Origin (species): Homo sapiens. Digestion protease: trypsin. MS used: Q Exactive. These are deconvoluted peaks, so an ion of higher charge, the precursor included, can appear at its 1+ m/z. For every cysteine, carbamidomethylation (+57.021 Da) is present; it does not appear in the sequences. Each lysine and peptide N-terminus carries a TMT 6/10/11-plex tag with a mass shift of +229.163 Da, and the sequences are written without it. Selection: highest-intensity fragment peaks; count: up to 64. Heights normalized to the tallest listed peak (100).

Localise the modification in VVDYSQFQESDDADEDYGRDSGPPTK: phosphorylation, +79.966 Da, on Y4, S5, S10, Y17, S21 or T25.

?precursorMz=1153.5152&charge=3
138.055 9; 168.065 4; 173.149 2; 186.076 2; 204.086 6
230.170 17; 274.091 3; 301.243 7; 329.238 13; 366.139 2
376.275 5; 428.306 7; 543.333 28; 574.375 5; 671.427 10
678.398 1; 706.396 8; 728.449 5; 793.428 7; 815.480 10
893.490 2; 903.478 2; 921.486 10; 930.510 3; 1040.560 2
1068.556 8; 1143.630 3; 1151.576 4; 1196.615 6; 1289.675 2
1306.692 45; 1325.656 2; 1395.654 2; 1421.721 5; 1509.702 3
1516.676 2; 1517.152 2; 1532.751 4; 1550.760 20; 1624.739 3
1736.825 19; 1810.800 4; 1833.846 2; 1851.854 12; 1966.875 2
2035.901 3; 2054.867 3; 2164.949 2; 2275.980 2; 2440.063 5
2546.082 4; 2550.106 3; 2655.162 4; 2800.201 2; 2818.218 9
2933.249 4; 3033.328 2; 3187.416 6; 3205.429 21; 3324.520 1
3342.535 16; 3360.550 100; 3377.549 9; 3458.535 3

S10 is the site: VVDYSQFQES(+79.97)DDADEDYGRDSGPPTK. A fit to b5 at 793.428, b6 at 921.486 and b7 at 1068.556 is obtained with S10 and not with S5. b4 at 706.396, b6 at 921.486 and b7 at 1068.556: consistent with S10, not with Y4. The signal assigned to y10 at 1306.692, y12 at 1550.760 and y14 at 1736.825 is compatible with S10 and not with Y17.

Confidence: 99%
Matched peaks: 230.170 -> tag ion, 301.243 -> a1, 329.238 -> b1, 376.275 -> y1, 428.306 -> b2, 543.333 -> b3, 574.375 -> y3, 671.427 -> y4, 678.398 -> a4, 706.396 -> b4, 728.449 -> y5, 793.428 -> b5, 815.480 -> y6, 893.490 -> a6, 903.478 -> b6-H2O, 921.486 -> b6, 930.510 -> y7, 1040.560 -> a7, 1068.556 -> b7, 1143.630 -> y9, 1196.615 -> b8, 1289.675 -> y10-NH3, 1306.692 -> y10, 1325.656 -> b9, 1421.721 -> y11, 1509.702 -> b11-H3PO4, 1532.751 -> y12-H2O, 1550.760 -> y12, 1624.739 -> b12-H3PO4, 1736.825 -> y14, 1810.800 -> b14-H3PO4, 1833.846 -> y15-H2O, 1851.854 -> y15, 1966.875 -> y16, 2035.901 -> y17-H3PO4, 2054.867 -> b16-H3PO4, 2164.949 -> y18-H3PO4, 2440.063 -> y20-H3PO4, 2546.082 -> b20-H3PO4, 2655.162 -> y22-H3PO4, 2818.218 -> y23-H3PO4, 2933.249 -> y24-H3PO4, 3458.535 -> precursor